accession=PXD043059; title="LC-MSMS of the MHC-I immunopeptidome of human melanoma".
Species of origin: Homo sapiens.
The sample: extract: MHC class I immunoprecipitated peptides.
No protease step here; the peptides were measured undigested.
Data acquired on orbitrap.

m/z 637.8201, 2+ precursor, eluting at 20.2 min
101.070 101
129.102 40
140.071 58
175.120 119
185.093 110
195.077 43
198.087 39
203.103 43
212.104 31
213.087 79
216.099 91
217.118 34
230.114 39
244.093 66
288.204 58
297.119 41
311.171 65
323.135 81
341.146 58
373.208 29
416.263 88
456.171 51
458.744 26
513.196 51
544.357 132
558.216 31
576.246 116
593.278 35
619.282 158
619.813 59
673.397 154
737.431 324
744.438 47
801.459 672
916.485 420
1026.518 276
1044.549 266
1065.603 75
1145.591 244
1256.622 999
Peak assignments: 101.070 immonium Q, 175.120 y1, 203.103 a2, 212.104 internal TQ-H2O, 213.087 b2-H2O, 216.099 internal QD-CO, 230.114 internal TQ, 244.093 internal QD, 288.204 y2, 341.146 b3-H2O, 416.263 y3, 456.171 b4-H2O, 458.744 y8 2+, 513.196 b5-H2O, 544.357 y4, 673.397 y5, 744.438 y6, 801.459 y7, 916.485 y8, 1044.549 y9, 1145.591 y10
Putative peptide: ETQDGAEKQLR, 99%
Molecular formula: C51H87N17O21; Explained intensity: 52%; Bond coverage: 10 of 10; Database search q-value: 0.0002; From protein: Kinetochore protein Spc24 (SPC24, Q8NBT2); Position in protein: 43-53; Observed mass: 1273.626 Da; Order not shown by the fragments: none